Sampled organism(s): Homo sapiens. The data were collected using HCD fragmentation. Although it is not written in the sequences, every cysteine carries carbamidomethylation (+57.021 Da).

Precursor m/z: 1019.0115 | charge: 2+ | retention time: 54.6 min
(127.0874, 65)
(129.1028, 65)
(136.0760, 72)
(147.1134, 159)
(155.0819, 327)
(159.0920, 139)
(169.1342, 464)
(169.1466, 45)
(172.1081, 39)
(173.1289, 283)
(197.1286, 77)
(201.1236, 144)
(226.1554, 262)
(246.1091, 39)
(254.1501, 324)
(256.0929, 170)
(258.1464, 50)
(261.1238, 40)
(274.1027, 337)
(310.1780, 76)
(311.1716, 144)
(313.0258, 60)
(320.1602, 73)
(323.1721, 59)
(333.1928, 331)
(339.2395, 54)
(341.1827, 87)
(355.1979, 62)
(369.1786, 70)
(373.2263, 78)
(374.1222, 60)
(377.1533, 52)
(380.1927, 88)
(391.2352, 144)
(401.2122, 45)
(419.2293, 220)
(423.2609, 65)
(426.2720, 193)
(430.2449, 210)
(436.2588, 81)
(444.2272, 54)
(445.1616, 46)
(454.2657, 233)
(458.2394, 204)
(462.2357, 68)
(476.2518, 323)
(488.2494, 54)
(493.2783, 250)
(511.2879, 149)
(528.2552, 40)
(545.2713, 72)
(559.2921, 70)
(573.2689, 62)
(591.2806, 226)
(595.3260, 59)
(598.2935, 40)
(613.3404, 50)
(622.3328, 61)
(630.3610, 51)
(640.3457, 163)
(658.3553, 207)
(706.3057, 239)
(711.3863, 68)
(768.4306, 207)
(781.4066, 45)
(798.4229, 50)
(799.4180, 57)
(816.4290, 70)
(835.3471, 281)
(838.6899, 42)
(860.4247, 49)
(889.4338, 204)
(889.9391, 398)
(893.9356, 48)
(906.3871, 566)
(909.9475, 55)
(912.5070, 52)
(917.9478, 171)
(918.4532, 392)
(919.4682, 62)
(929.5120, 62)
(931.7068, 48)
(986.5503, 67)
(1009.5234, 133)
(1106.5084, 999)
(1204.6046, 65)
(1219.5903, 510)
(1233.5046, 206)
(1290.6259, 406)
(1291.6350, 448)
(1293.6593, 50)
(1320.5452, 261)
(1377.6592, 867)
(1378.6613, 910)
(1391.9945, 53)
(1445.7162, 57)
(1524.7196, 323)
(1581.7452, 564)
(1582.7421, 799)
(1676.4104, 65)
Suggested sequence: PVGFMKSAISLAEDEEWK, probability 45% or PVGFMKSAISIAEDEEWK, probability 45%
These differ only by I and L, which have the same mass.
Measured neutral mass: 2036.008 Da
Peaks accounted for (top candidate): 129.1028 = y1-H2O; 147.1134 = y1; 159.0920 = imm. W; 169.1342 = a2; 197.1286 = b2; 226.1554 = a3; 254.1501 = b3; 333.1928 = y2; 374.1222 = int(EDE); 444.2272 = y3-H2O; 462.2357 = y3; 573.2689 = y4-H2O; 591.2806 = y4; 706.3057 = y5; 835.3471 = y6; 906.3871 = y7; 1106.5084 = y9; 1219.5903 = y10; 1290.6259 = y11; 1291.6350 = y11 isotope; 1377.6592 = y12; 1378.6613 = y12 isotope